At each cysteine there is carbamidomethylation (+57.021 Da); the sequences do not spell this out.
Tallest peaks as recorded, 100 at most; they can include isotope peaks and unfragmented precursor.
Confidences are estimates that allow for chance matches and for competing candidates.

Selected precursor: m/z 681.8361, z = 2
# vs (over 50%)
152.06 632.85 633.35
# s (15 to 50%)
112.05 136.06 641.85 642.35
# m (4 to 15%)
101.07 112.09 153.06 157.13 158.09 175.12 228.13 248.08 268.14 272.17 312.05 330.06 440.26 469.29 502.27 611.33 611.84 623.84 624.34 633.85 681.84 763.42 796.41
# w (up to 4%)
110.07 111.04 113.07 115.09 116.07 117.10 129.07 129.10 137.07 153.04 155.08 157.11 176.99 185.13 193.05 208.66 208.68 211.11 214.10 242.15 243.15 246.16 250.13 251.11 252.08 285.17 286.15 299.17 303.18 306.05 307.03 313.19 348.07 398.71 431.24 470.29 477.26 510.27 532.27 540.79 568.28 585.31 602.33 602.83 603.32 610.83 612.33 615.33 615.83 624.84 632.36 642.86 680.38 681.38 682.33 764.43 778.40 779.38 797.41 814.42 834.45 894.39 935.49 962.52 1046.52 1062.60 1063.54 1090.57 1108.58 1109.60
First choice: AIQRPNT[Phospho]AQGAR - high
Mods: phosphorylation on T7
Formula: C52H92N21O20P
Precursor error: +0.8 ppm
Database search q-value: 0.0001
Taxon: Neurospora crassa
Neutral mass: 1361.658 Da
Peaks accounted for:
- 101.07: immonium Q
- 112.09: immonium R-NH3
- 129.07: internal-GA
- 157.11: y1-H2O+
- 157.13: a2+
- 158.09: y1-NH3+
- 175.12: y1+
- 185.13: b2+
- 242.15: internal-IQ
- 246.16: y2+
- 285.17: y3-H2O+
- 286.15: y3-NH3+
- 303.18: y3+
- 313.19: b3+
- 398.71: y8-H3PO4++
- 431.24: y4+
- 469.29: b4+
- 470.29: b4+ iso1
- 502.27: y5+
- 510.27: b10-H3PO4++
- 540.79: y10-H3PO4++
- 585.31: y6-H3PO4+
- 632.85: parent-H3PO4++
- 633.35: parent-H3PO4++ iso1
- 633.85: parent-H3PO4++ iso2
- 681.84: parent++
- 763.42: b7-H3PO4+
- 764.43: b7-H3PO4+ iso1
- 796.41: y8-H3PO4+
- 797.41: y8-H3PO4+ iso1
- 834.45: b8-H3PO4+
- 894.39: y8+
- 962.52: b9-H3PO4+
- 1090.57: b11-H3PO4+

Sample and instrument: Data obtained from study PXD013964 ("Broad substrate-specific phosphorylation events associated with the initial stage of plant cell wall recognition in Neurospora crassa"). The sample derives from Neurospora crassa. The sample: strain: FGSC 2489; genotype: wild type; medium: Vogel's salts, pre-grown on 2% sucrose; treatment: D-xylose; dose: 2 mM; time: 2 minute; extract: IMAC phosphopeptide enrichment. Enzymatic digestion was performed using trypsin. The instrument used was Q Exactive.